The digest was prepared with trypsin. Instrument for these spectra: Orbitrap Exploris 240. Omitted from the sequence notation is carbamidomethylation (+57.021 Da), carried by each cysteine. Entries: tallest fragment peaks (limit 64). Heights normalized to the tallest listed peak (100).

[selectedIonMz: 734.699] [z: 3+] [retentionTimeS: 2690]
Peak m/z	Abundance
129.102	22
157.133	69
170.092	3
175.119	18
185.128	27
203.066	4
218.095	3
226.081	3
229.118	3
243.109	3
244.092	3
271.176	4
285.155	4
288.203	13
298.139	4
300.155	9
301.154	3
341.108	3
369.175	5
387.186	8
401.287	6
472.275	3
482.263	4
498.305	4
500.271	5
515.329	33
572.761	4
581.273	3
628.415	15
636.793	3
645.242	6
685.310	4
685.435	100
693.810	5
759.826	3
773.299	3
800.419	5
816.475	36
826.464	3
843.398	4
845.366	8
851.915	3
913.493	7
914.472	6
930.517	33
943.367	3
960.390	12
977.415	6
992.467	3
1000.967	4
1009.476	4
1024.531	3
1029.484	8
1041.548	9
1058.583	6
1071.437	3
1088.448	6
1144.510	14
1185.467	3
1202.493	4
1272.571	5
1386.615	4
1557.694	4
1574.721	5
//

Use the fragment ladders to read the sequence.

With a charge of 3+, the precursor at m/z 734.699 amounts to 2201.075 Da as a neutral molecule.

y ladder from the C-terminus, baseline water + proton = 19.018:
y1 175.119: +156.101 = R
y2 288.203: +113.084 = L/I
y3 401.287: +113.084 = L/I
y4 515.329: +114.042 = N
y5 628.415: +113.086 = L/I
y6 685.435: +57.020 = G
y7 816.475: +131.040 = M
y8 930.517: +114.042 = N
y9 1058.583: +128.066 = Q
y? 1574.721: +516.138 = a gap (residues unknown)
From the final y ion to the whole peptide (MH+): 627.36 = a gap (residues unknown)

The b-ion series, read from the N-terminus, with a start of 1.007 (one proton):
b2 185.128: +184.121 = tentatively A + L/I, order unknown
b3 300.155: +115.027 = D
b4 387.186: +87.031 = S
b5 500.271: +113.085 = L/I
b? 800.419: +300.148 = a gap (residues unknown)
b? 1029.484: +229.065 = tentatively D + N, order unknown
b? 1144.510: +115.026 = D
b? 1272.571: +128.061 = Q
b? 1386.615: +114.044 = N

Across the two ladders, b 500.271 to the complement of y 1574.721: 128.10 = K
Across the two ladders, b 800.419 to the complement of y 1574.721: 172.05 = tentatively D + G, order unknown

The steps fix [184.121 Da]DSLK[172.05 Da][229.065 Da]DQNMGLNLLR, where a mass stands for residues that they leave open. Each L may be isoleucine.

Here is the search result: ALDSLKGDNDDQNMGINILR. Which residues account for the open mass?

Gap 184.121 -> AL (184.121)
Gap 172.05 -> GD (172.048)
Gap 229.065 -> ND (229.070)
The peptide's calculated mass is 2201.075 Da.

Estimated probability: 0.99
Ion assignments: {"a2": 157.133, "y1": 175.119, "b2": 185.128, "DS internal": 203.066, "LD internal": 229.118, "QN internal": 243.109, "DQ internal": 244.092, "y2-NH3": 271.176, "GIN internal": 285.155, "y2": 288.203, "b3": 300.155, "b4-H2O": 369.175, "b4": 387.186, "y3": 401.287, "a5": 472.275, "b5-H2O": 482.263, "y4-NH3": 498.305, "b5": 500.271, "y4": 515.329, "b11++": 572.761, "y5": 628.415, "b12++": 636.793, "y6": 685.435, "b13++": 693.810, "b8": 800.419, "y7": 816.475, "y15-NH3++": 843.398, "y15++": 851.915, "y8-NH3": 913.493, "y8": 930.517, "y18-NH3++": 1000.967, "y18++": 1009.476, "b10": 1029.484, "y9-NH3": 1041.548, "y9": 1058.583, "b11": 1144.510, "b12": 1272.571, "b13": 1386.615, "y14-NH3": 1557.694, "y14": 1574.721}